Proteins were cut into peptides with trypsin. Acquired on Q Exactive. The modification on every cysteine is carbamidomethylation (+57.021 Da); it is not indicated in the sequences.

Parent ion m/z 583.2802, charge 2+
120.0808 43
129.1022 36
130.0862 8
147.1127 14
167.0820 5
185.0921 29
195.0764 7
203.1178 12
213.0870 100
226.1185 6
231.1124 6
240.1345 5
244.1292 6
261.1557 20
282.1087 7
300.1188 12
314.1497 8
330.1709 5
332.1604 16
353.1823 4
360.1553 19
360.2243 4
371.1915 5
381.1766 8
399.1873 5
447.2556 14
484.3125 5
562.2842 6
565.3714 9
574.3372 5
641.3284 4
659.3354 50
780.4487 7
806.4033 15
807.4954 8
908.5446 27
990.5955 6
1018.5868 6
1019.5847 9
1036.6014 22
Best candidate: [Delta:H(2)C(2)]-EGFFPDSVNK
Reliability: 0.90
Theoretical neutral mass: 1164.5451 Da
Precursor error: +0.6 ppm
Explained intensity: 72%
Backbone bonds with an ion: 8 of 9
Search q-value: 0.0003
Measured neutral mass: 1164.546 Da
Identified fragments:
  213.0870 b2
  659.3354 y6
  120.0808 F immonium
  129.1022 y1-H2O
  185.0921 a2
  261.1557 y2
  360.1553 b3
  332.1604 a3
  806.4033 y7
  147.1127 y1
  447.2556 y4
  300.1188 int(PDS)
  130.0862 y1-NH3
  282.1087 int(PDS-H2O)
  195.0764 b2-H2O
  562.2842 y5
  244.1292 y2-NH3
  399.1873 int(PDSV)
  330.1709 y6 2+
  641.3284 y6-H2O
  360.2243 y3